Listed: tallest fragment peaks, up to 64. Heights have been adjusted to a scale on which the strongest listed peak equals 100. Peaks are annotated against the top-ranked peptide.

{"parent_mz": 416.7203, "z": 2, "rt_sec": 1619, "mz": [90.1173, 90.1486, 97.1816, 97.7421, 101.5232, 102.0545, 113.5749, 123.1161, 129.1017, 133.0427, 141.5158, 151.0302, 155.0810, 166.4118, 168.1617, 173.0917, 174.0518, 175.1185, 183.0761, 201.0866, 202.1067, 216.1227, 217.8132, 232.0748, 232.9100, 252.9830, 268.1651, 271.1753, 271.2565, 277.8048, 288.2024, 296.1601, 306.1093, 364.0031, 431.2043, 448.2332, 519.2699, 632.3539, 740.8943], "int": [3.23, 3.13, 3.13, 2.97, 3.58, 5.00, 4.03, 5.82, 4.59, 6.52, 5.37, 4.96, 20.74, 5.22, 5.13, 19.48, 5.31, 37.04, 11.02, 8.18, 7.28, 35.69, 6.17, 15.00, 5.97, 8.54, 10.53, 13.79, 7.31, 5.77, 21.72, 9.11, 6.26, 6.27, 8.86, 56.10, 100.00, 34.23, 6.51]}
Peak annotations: y1 175.1185; y2 288.2024; y3 448.2332; y4 519.2699; y5 632.3539; b2 201.0866; y2-NH3 271.1753; y3-NH3 431.2043; b2-H2O 183.0761; b3-H2O 296.1601; a1 102.0545; a2 173.0917; internal-AC(cam) 232.0748; C(cam) immonium 133.0427
Peptide candidates: {"EALAC(cam)IR": "99%"}
Explained intensity: 65%
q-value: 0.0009
Protein match: DUF502 domain-containing protein (Fjoh_1386, A5FK54)
Location: 176-182
Taxon: Flavobacterium johnsoniae
Precursor neutral mass: 831.426 Da
Residues whose order the peaks leave open: E1-A2

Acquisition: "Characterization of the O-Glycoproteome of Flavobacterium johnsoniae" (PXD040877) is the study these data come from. Derived from Flavobacterium johnsoniae UW101. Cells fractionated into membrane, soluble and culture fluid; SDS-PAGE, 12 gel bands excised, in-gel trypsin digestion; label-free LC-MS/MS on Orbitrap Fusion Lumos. Sample details: strain: UW101; extract: SDS-PAGE gel bands, trypsin digest. The digestion used trypsin. These spectra were measured on Orbitrap Fusion Lumos.